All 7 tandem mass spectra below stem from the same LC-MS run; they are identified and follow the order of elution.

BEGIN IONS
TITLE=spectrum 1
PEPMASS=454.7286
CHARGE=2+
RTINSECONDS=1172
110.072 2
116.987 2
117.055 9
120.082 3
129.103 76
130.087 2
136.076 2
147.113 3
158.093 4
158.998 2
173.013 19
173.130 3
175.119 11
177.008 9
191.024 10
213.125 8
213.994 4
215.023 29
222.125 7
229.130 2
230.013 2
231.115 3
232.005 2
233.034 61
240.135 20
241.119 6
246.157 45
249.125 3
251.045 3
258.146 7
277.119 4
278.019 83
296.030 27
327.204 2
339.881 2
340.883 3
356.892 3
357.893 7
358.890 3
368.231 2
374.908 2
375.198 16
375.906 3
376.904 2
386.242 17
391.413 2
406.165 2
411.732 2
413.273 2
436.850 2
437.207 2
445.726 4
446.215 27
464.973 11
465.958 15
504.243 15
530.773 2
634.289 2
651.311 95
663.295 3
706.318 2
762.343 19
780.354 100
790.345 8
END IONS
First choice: KEFEEAR
Conf.: 99%
Fragment assignments: 780.354 -> y6, 651.311 -> y5, 246.157 -> y2, 446.215 -> precursor-NH3 2+, 240.135 -> b2-H2O, 762.343 -> y6-H2O, 375.198 -> y3, 504.243 -> y4, 175.119 -> y1, 258.146 -> b2, 241.119 -> b2-NH3, 277.119 -> internal EF, 445.726 -> precursor-H2O 2+, 158.093 -> y1-NH3, 120.082 -> immonium F, 249.125 -> internal EF-CO, 663.295 -> b5, 634.289 -> y5-NH3, 229.130 -> y2-NH3, 406.165 -> internal EFE

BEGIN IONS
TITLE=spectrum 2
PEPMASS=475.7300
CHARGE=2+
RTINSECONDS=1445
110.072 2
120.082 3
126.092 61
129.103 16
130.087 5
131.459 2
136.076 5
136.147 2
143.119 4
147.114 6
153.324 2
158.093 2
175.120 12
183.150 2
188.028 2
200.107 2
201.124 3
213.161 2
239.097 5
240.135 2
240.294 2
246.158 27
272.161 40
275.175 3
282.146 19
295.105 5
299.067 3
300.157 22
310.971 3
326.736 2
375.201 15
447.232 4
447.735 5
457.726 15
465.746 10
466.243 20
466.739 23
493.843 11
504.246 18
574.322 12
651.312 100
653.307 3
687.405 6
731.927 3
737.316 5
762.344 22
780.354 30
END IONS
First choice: (ac)-KEFEEAR
Conf.: 90%
Fragment assignments: 651.312 -> y5, 272.161 -> a2, 780.354 -> y6, 246.158 -> y2, 300.157 -> b2, 762.344 -> y6-H2O, 282.146 -> b2-H2O, 504.246 -> y4, 375.201 -> y3, 175.120 -> y1, 143.119 -> a1, 120.082 -> immonium F, 158.093 -> y1-NH3

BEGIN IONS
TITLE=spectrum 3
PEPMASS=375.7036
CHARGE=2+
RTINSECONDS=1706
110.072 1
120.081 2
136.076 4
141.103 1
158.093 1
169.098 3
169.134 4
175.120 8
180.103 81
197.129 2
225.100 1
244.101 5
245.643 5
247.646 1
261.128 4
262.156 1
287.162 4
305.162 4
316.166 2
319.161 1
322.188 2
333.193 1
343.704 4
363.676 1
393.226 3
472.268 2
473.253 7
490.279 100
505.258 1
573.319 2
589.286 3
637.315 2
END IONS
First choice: LM(ox)PAFR
Conf.: 99%
Fragment assignments: 490.279 -> y4, 175.120 -> y1, 473.253 -> y4-NH3, 245.643 -> y4 2+, 261.128 -> b2, 305.162 -> y2-NH3, 343.704 -> precursor-CH4SO 2+, 287.162 -> y5-CH4SO 2+, 393.226 -> y3, 169.098 -> internal PA, 322.188 -> y2, 197.129 -> b2-CH4SO, 573.319 -> y5-CH4SO, 637.315 -> y5, 120.081 -> immonium F, 472.268 -> y4-H2O, 316.166 -> internal PAF, 141.103 -> internal PA-CO, 158.093 -> y1-NH3, 319.161 -> y5 2+

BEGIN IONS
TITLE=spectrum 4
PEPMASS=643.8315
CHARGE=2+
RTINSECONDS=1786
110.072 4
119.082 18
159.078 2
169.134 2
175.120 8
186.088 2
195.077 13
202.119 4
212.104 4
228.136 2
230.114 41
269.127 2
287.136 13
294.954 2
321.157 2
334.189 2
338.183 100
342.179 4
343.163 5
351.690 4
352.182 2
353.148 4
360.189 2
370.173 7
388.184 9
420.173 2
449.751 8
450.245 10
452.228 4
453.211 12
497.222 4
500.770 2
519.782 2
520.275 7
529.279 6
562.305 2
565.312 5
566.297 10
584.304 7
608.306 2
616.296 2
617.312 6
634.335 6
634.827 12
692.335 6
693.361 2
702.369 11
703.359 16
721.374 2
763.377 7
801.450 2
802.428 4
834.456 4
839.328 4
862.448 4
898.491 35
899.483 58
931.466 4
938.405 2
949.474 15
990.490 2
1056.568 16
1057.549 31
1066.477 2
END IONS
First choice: TQGTPVHLN(deam)YR
Conf.: 99%
Fragment assignments: 338.183 -> y2, 899.483 -> y7, 230.114 -> b2, 1057.549 -> y9, 703.359 -> y5, 949.474 -> b9, 287.136 -> b3, 453.211 -> y3, 634.827 -> precursor-H2O 2+, 450.245 -> y7 2+, 566.297 -> y4, 388.184 -> b4, 175.120 -> y1, 370.173 -> b4-H2O, 584.304 -> b6, 520.275 -> y9-H2O 2+, 529.279 -> y9 2+, 110.072 -> immonium H, 931.466 -> b9-H2O, 212.104 -> b2-H2O, 802.428 -> y6, 834.456 -> b8, 202.119 -> a2, 562.305 -> internal PVHLN(deam), 352.182 -> y5 2+, 500.770 -> y8 2+, 186.088 -> internal QG, 334.189 -> internal PVH, 269.127 -> b3-H2O, 159.078 -> internal GT, 721.374 -> b7, 321.157 -> y2-NH3, 360.189 -> a4

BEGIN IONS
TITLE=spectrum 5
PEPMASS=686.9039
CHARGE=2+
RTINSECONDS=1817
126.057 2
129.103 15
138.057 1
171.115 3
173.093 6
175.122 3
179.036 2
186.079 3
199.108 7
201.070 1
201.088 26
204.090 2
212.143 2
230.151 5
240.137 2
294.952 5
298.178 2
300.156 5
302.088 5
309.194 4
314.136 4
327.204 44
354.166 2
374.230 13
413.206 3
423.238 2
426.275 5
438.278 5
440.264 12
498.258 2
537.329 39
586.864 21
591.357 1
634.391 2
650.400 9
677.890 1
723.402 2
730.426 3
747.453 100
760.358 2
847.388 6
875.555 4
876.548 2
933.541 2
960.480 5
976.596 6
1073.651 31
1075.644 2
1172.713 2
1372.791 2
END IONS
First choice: AEVPTKPPLPPAR
Conf.: 99%
Fragment assignments: 747.453 -> y7, 327.204 -> internal PTK, 537.329 -> y10 2+, 1073.651 -> y10, 201.088 -> b2, 586.864 -> y11 2+, 374.230 -> y7 2+, 440.264 -> y4, 650.400 -> y6, 199.108 -> internal PT, 976.596 -> y9, 173.093 -> a2, 230.151 -> internal TK, 300.156 -> b3, 438.278 -> y8 2+, 426.275 -> internal VPTK, 875.555 -> y8, 309.194 -> internal PTK-H2O, 171.115 -> internal PT-CO, 175.122 -> y1, 730.426 -> y7-NH3, 1372.791 -> precursor, 498.258 -> b5, 723.402 -> b7, 933.541 -> b9, 423.238 -> y4-NH3, 634.391 -> internal PTKPPL, 1172.713 -> y11, 298.178 -> internal VPT

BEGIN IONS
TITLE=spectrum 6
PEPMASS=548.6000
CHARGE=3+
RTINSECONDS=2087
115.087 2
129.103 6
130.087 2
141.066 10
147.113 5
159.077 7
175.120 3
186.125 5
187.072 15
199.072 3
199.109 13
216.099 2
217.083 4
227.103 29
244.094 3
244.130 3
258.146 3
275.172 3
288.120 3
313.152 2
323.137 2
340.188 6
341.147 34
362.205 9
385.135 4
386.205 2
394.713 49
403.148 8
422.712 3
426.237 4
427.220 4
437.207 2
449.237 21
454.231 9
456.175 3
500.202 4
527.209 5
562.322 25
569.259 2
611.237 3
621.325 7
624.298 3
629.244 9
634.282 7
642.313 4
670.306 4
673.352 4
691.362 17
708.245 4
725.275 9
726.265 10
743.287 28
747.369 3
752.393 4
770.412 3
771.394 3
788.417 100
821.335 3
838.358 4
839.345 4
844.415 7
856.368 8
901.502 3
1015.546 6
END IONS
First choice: ADTDPENLPEISSQK
Conf.: 99%
Fragment assignments: 788.417 -> y7, 394.713 -> y7 2+, 341.147 -> internal PEN, 227.103 -> internal PE, 743.287 -> b7, 562.322 -> y5, 449.237 -> y4, 691.362 -> y6, 187.072 -> b2, 199.109 -> internal PE-CO, 726.265 -> b7-NH3, 629.244 -> b6, 725.275 -> b7-H2O, 362.205 -> y3, 454.231 -> internal PENL, 403.148 -> b4, 856.368 -> b8, 159.077 -> a2, 621.325 -> y11 2+, 340.188 -> internal LPE, 1015.546 -> y9, 129.103 -> y1-H2O, 147.113 -> y1, 385.135 -> b4-H2O, 217.083 -> internal DT, 500.202 -> b5, 673.352 -> y6-H2O, 838.358 -> b8-H2O, 642.313 -> internal PEISSQ, 427.220 -> internal PEIS, 839.345 -> b8-NH3, 456.175 -> internal DPEN, 611.237 -> b6-H2O, 770.412 -> y7-H2O, 275.172 -> y2, 244.094 -> internal EN, 901.502 -> y8, 771.394 -> y7-NH3, 258.146 -> y2-NH3, 288.120 -> b3, 199.072 -> internal DT-H2O, 216.099 -> internal SQ, 323.137 -> internal PEN-H2O, 130.087 -> y1-NH3

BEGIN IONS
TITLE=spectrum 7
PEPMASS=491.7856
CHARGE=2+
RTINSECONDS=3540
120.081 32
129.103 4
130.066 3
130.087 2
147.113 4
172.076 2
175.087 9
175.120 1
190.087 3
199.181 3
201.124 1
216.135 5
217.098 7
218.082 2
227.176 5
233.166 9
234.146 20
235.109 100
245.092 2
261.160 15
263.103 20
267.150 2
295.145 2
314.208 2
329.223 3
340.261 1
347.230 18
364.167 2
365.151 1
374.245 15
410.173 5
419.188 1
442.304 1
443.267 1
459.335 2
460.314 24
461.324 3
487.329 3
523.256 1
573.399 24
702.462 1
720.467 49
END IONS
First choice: DFFILLSK
Conf.: 95%
Fragment assignments: 235.109 -> a2, 720.467 -> y6, 120.081 -> immonium F, 573.399 -> y5, 460.314 -> y4, 263.103 -> b2, 234.146 -> y2, 347.230 -> y3, 261.160 -> internal FI, 374.245 -> internal FIL, 233.166 -> internal FI-CO, 227.176 -> internal IL, 410.173 -> b3, 216.135 -> y2-H2O, 147.113 -> y1, 129.103 -> y1-H2O, 199.181 -> internal IL-CO, 487.329 -> internal FILL, 329.223 -> y3-H2O, 245.092 -> b2-H2O, 130.087 -> y1-NH3, 267.150 -> internal FF-CO, 314.208 -> internal LLS, 295.145 -> internal FF, 340.261 -> internal ILL, 523.256 -> b4, 442.304 -> y4-H2O, 702.462 -> y6-H2O, 201.124 -> internal LS

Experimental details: The analysed material came from Homo sapiens. Digestion: trypsin. The method of fragmentation was HCD.